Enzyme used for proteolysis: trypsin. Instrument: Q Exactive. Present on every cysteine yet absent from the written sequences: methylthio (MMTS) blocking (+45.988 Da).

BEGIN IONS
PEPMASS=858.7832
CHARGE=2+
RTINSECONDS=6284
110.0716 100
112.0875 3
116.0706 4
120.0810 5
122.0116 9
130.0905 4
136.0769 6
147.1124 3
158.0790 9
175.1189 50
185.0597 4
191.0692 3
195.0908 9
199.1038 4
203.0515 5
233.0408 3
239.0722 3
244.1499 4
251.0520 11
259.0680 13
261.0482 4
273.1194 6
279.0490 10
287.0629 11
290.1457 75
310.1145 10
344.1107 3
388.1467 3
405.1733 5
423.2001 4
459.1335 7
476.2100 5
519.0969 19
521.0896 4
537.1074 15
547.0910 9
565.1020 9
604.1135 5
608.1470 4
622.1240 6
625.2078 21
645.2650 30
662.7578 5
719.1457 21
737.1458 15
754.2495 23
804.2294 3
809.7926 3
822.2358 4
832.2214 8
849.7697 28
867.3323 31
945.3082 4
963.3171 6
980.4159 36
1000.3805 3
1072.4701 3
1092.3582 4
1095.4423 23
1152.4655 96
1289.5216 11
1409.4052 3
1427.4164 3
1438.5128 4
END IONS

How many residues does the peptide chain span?
Length: 14 residues.

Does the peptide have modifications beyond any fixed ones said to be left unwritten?
No modifications to list.

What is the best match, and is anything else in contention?
ECCHGDLLECADDR [very strong]

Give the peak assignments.
| m/z | ion |
|---|---|
| 110.0716 | imm. H |
| 112.0875 | imm. R-NH3 |
| 175.1189 | y1 |
| 251.0520 | a2 |
| 259.0680 | CH-CO internal |
| 273.1194 | y2-NH3 |
| 279.0490 | b2 |
| 287.0629 | CH internal |
| 290.1457 | y2 |
| 310.1145 | HGD internal |
| 388.1467 | y3-NH3 |
| 405.1733 | y3 |
| 423.2001 | HGDL internal |
| 476.2100 | y4 |
| 537.1074 | a4 |
| 547.0910 | b4-H2O |
| 565.1020 | b4 |
| 604.1135 | b5-H2O |
| 622.1240 | b5 |
| 625.2078 | y5 |
| 645.2650 | y11 2+ |
| 719.1457 | b6-H2O |
| 737.1458 | b6 |
| 754.2495 | y6 |
| 832.2214 | b7-H2O |
| 849.7697 | precursor-H2O 2+ |
| 867.3323 | y7 |
| 945.3082 | b8-H2O |
| 963.3171 | b8 |
| 980.4159 | y8 |
| 1092.3582 | b9 |
| 1095.4423 | y9 |
| 1152.4655 | y10 |
| 1289.5216 | y11 |
| 1409.4052 | b12-H2O |
| 1427.4164 | b12 |
| 1438.5128 | y12 |

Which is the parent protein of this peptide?
Albumin (ALB, P02769, Bos taurus), residues 267 to 280 (shared; other genes: 1).

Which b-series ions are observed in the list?
b2, b4, b5, b6, b8, b9 and b12.